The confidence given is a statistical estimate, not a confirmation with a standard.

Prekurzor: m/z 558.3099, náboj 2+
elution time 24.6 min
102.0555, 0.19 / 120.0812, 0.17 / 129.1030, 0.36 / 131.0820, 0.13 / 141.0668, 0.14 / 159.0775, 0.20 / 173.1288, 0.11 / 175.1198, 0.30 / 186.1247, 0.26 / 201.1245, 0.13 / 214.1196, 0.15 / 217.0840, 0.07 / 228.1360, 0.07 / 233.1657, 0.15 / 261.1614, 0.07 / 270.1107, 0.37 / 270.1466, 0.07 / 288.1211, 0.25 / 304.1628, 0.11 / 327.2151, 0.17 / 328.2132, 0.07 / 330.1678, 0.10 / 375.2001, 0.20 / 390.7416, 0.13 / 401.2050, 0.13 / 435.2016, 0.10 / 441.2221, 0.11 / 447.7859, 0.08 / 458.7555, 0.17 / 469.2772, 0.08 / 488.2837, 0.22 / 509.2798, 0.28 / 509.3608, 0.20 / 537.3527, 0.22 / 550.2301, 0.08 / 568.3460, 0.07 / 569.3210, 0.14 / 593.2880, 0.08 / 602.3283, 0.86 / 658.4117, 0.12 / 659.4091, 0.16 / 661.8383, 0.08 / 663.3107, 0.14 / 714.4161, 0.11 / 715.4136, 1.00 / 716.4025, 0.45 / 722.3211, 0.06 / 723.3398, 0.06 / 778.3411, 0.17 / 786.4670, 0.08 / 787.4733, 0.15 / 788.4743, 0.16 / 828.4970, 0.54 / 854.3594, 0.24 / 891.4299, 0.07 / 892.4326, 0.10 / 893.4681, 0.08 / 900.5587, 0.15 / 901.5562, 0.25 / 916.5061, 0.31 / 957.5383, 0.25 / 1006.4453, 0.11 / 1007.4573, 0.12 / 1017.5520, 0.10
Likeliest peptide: ASELLNLAER
Match probability: 99%
PTMs: none
Formula: C47H82N14O17
Calculated mass: 1114.5982 Da
Precursor error: +6.3 ppm
Taxon: Acididesulfobacillus acetoxydans
Precursor neutral mass: 1114.605 Da
Marked peaks:
175.1198 → y1
304.1628 → y2
375.2001 → y3
488.2837 → y4
602.3283 → y5
715.4136 → y6
828.4970 → y7
957.5383 → y8
159.0775 → b2
288.1211 → b3
401.2050 → b4
141.0668 → b2-18
270.1107 → b3-18
131.0820 → a2
330.1678 → int. SEL
102.0555 → E immonium
Apparently also in the isolation window: RLGPIKDLDLDMER (3+, m/z 557.64): b3 327.2151, y3 435.2016, b5 537.3527, y4 550.2301, y6 778.3411, y7 891.4299

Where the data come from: Species sampled: Acididesulfobacillus acetoxydans. Conditions of this sample: strain: DSM 29876; material: cells; medium: anoxic basal medium with glycerol and yeast extract; time: mid-exponential phase; treatment: nitrate as electron acceptor (20 mM nitrate). Enzyme used for proteolysis: trypsin. Spectra from Orbitrap Exploris 480, fragmentation method HCD.